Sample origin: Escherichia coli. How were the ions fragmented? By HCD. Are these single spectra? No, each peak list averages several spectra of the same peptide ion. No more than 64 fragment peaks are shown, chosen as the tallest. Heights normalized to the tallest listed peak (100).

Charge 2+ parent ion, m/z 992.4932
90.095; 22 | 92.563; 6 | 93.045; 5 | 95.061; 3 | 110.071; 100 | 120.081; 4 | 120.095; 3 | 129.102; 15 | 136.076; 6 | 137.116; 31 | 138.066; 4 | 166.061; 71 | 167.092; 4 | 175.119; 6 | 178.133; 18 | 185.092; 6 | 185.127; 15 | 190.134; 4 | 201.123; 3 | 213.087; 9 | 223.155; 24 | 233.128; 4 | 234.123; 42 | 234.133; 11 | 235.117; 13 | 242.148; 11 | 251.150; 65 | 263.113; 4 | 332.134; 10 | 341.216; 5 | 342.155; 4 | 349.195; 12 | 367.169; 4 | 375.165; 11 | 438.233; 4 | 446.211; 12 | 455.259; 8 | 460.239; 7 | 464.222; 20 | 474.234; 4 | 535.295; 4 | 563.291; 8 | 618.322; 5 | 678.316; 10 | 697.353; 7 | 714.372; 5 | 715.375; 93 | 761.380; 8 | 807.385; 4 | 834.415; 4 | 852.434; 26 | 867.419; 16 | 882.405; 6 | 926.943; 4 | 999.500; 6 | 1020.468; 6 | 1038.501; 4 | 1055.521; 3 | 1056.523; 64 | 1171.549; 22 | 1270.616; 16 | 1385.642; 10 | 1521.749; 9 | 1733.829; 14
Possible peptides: {"IHPDK(+8.01)DVDGFHPYNVGR(+10.01)": "secure"}
Molecular formula: C76[13C]12H128N20[15N]6O26
Protein's organism: Escherichia coli
Stretches of unproven order: I1-H2, P3-D4
Fragment assignments: 110.071 immonium H | 120.081 immonium F | 136.076 immonium Y | 185.092 internal PD-CO | 185.127 y1 | 213.087 internal PD | 223.155 a2 | 235.117 internal HP | 242.148 y2 | 251.150 b2 | 341.216 y3 | 342.155 internal GFH | 349.195 internal PDK(+8.01) | 367.169 internal DK(+8.01)D | 375.165 internal PYN | 438.233 y4-NH3 | 455.259 y4 | 464.222 internal PDK(+8.01)D | 474.234 internal PYNV | 563.291 internal PDK(+8.01)DV | 618.322 y5 | 678.316 internal PDK(+8.01)DVD | 714.372 b6 | 715.375 y6 | 761.380 y13++ | 852.434 y7 | 867.419 y15++ | 926.943 y16-H2O++ | 999.500 y8 | 1056.523 y9 | 1171.549 y10 | 1270.616 y11 | 1385.642 y12 | 1521.749 y13 | 1733.829 y15